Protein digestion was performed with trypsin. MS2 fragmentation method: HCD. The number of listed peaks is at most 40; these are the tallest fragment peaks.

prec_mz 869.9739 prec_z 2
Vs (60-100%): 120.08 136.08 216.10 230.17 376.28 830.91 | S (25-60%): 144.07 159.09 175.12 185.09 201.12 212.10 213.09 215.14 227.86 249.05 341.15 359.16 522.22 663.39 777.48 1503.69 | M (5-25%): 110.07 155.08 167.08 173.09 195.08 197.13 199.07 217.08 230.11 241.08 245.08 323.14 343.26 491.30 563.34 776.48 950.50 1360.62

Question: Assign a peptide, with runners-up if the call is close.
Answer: [Acetyl]-TSQYLSQLITADK[TMT6plex]
Probability correct: 99%
Other candidates: none in contention

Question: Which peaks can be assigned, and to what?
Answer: 136.08 = imm Y, 144.07 = b_1, 213.09 = b_2-H2O, 230.17 = tag ion, 341.15 = b_3-H2O, 359.16 = b_3, 376.28 = y_1, 491.30 = y_2, 522.22 = b_4, 663.39 = y_4, 776.48 = y_5

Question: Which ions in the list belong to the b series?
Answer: b1, b3 and b4.